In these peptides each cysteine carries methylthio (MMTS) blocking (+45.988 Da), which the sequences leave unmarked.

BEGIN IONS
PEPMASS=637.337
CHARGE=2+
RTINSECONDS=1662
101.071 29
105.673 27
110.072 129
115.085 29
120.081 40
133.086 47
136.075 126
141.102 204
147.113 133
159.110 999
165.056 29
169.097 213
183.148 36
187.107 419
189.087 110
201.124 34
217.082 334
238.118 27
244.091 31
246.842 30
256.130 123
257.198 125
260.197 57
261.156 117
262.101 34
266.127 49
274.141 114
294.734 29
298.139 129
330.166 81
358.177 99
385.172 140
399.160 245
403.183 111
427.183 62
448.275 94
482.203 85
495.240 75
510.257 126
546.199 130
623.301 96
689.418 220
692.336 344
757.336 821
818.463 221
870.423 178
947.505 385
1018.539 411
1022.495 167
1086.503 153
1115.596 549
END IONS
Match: SAPAEEGAISTLK
Certainty: 0.99
PTMs: none | Elemental formula: C54H92N14O21 | Matched intensity: 28% | Bond coverage: 8 of 12 | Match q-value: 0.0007 | Source protein: Probable elongation factor 1-gamma 1 (At1g09640, O04487) | Location: 123-135 | Taxon: Arabidopsis thaliana | Specificity: one end was not made by the enzyme
Peaks accounted for:
147.113 → y1
238.118 → b3-H2O
256.130 → b3
260.197 → y2
298.139 → int(PAE)
427.183 → int(PAEE)
448.275 → y4
689.418 → y7
818.463 → y8
947.505 → y9
1018.539 → y10
1115.596 → y11

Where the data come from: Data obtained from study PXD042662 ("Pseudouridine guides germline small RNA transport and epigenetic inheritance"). Organism of origin: Arabidopsis thaliana. The sample: extract: anti-GFP immunoprecipitation. The proteins were cleaved with trypsin. Run on Orbitrap Exploris 480.